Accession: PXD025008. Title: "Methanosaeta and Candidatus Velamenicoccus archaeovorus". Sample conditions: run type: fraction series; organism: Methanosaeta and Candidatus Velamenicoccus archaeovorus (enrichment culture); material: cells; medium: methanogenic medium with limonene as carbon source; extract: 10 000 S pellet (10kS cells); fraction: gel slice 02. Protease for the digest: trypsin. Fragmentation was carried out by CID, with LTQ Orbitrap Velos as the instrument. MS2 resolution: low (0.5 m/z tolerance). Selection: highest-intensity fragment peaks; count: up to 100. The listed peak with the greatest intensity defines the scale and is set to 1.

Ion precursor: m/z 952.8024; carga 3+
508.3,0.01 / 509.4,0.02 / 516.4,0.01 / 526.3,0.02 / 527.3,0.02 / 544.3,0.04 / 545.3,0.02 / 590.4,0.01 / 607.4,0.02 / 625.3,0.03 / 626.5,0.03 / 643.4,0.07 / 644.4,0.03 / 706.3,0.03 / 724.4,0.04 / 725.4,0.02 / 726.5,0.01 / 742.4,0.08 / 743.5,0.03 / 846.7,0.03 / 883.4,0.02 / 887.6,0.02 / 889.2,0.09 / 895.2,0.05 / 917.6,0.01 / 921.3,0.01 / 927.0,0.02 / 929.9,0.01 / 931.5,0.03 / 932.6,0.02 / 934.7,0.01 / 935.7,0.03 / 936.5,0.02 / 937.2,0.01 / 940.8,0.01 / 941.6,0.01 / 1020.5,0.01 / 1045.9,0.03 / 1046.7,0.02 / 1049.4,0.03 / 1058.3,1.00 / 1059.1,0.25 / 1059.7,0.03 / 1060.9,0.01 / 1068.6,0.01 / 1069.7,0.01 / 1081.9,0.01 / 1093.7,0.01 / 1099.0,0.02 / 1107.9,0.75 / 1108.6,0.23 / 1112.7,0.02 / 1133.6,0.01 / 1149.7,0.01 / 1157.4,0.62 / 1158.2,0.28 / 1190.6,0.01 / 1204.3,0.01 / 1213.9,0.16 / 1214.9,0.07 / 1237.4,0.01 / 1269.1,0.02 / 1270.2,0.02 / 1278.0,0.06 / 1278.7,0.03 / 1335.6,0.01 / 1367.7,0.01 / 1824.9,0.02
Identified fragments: y10 (931.5), y19^2 (1058.3), y20^2 +V (1107.9), y21^2 +V (1157.4), y22^2 +L (1213.9), y23^2 +Q (1278.0), b5 (544.3), b6 +V (643.4), b7 +V (742.4), b19^2 (1112.7), b5-17 (527.3), b6-18 (625.3), b7-18 (724.4), y24-18^3 or y24-17^3 (889.2), b5+i (545.3), b6+i (644.4), b7+i (743.5), y10+i (932.6)
First choice: SSQQLVVPFSETWWIHPSNVAGDGSK
Confidence: 90%
Formula: C129H190N34O40 | Calculated mass: 2855.3879 Da | Mass error: -0.9 ppm | Intensity explained: 66% | Cleavages seen: 7 of 25 | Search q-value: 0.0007